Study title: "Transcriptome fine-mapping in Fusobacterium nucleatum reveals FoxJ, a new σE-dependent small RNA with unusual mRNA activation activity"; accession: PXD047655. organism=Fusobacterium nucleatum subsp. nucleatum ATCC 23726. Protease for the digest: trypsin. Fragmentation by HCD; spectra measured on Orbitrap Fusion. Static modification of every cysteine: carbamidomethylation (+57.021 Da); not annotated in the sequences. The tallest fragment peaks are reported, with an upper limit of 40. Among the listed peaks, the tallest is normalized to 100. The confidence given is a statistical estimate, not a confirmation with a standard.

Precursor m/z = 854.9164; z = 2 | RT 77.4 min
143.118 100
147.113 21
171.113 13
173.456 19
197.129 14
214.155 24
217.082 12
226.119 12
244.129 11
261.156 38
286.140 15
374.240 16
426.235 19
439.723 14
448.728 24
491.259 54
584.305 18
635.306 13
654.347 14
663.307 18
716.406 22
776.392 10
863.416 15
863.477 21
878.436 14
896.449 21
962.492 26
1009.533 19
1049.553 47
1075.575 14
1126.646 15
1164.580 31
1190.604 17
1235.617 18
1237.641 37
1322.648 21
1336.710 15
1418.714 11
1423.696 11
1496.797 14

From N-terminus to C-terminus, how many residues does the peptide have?
15 residues in total.

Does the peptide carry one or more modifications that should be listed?
No, none to report.

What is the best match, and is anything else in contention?
VADTSADWFNIRGEK (secure)

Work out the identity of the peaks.
  143.118 a2
  1049.553 y8
  1164.580 y9
  716.406 y6
  147.113 y1
  863.477 y7
  1322.648 y11
  1235.617 y10
  286.140 b3
  171.113 b2
  1423.696 y12

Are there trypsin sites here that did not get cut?
Yes, 1; the enzyme did not cut after R12.